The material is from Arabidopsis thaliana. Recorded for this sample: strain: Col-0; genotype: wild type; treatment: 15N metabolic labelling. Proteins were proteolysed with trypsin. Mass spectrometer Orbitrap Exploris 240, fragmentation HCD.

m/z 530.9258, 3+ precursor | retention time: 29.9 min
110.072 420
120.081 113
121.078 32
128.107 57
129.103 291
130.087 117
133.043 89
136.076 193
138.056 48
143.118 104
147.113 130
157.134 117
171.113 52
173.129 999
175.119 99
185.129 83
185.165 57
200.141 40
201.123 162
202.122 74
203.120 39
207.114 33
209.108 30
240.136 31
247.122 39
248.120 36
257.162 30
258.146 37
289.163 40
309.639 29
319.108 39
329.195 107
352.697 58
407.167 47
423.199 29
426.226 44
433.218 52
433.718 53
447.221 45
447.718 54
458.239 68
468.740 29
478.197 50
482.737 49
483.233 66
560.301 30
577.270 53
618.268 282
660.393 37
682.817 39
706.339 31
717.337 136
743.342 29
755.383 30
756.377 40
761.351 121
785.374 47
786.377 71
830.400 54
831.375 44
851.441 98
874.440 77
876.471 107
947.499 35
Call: LKMDGSEIVC[Carbamidomethyl]EGPR, 0.90
Modifications: carbamidomethylation on C10
Formula: C65H111N19O23S2
Error: +0.9 ppm
Share of listed intensity explained: 18%
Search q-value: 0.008
Neutral mass: 1589.756 Da
Matched peaks: y1 = 175.119 | y3 = 329.195 | y4 = 458.239 | y5 = 618.268 | y5++ = 309.639 | y6 = 717.337 | b7 = 761.351 | b8 = 874.440 | b7-H2O = 743.342 | Imm-C(cam) = 133.043